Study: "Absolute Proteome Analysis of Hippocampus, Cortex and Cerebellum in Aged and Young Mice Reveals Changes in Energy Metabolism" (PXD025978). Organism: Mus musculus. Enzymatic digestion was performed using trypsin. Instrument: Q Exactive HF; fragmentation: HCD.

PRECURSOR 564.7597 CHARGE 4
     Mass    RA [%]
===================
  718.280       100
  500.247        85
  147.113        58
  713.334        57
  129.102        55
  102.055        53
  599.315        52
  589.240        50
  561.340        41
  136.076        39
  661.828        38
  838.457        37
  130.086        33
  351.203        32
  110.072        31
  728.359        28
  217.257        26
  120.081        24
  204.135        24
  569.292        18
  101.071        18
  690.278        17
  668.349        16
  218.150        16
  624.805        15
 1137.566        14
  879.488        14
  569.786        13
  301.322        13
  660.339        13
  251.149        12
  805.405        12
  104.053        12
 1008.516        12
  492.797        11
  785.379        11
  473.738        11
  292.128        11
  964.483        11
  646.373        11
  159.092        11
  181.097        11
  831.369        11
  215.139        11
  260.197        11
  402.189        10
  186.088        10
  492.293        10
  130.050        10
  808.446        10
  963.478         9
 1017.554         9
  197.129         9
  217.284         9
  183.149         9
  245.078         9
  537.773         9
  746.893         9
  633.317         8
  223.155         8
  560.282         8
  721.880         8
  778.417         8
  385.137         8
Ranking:
#1 MREGDELCGQEEAFRTWAK [99%]
Mods: none | Calculated mass: 2255.0099 Da | Explained intensity: 46% | Cleavages seen: 11 of 18 | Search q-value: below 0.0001 | Protein's organism: Mus musculus | Measured neutral mass: 2255.010 Da | Residues the ladder does not order: M1-D5, F14-W17
Assignments:
718.28  b6
147.11  y1
713.33  y12^2
129.10  y1-18
102.06  immonium E
589.24  b5
661.83  y11^2
130.09  y1-17
120.08  immonium F
569.29  y9^2
101.07  immonium Q
218.15  y2
624.81  y10-17^2
1137.57  y9
879.49  y7
104.05  immonium M
1008.52  y8
159.09  immonium W
831.37  b7
808.45  y6
633.32  y10^2
560.28  y9-18^2